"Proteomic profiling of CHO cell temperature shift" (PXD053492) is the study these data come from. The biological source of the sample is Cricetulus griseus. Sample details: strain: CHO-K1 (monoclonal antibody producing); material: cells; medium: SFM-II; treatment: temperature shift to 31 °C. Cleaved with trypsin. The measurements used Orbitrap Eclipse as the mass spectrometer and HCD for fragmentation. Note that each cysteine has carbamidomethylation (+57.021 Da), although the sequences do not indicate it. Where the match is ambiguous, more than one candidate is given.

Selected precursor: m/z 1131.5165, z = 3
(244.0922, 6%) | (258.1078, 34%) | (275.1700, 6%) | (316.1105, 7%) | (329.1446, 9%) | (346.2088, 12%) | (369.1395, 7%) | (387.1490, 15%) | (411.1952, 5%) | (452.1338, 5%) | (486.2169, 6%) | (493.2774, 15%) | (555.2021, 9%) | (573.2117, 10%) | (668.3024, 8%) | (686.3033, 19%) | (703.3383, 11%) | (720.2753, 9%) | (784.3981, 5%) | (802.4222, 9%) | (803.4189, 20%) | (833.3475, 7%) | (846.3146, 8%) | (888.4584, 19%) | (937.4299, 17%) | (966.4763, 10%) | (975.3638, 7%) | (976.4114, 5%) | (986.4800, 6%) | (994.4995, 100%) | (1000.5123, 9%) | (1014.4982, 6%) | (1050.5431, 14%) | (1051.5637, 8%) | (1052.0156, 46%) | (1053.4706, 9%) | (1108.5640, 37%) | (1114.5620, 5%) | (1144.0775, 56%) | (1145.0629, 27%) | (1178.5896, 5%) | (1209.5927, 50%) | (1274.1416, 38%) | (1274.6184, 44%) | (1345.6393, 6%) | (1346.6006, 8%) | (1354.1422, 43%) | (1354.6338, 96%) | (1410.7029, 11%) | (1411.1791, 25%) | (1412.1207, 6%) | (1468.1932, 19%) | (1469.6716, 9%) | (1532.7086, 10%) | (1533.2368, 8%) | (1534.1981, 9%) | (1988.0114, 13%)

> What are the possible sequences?
#1 GEAAEDLCEMALDPDLLLLRDDGEEEFAGAK [99%]

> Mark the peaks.
b3 at 258.11 | y3 at 275.17 | b4 at 329.14 | y4 at 346.21 | internal AAED at 387.15 | y5 at 493.28 | b6-H2O at 555.20 | b6 at 573.21 | b7 at 686.30 | b8 at 846.31 | y16++ at 888.46 | y9 at 937.43 | b9 at 975.36 | y18++ at 994.50 | y19++ at 1052.02 | y20++ at 1108.56 | y21++ at 1144.08 | y22++ at 1209.59 | y23++ at 1274.14 | y24-NH3++ at 1345.64 | y24++ at 1354.14 | y24++ isotope at 1354.63 | y25++ at 1410.70 | y26++ at 1468.19 | y27++ at 1532.71 | y18 at 1988.01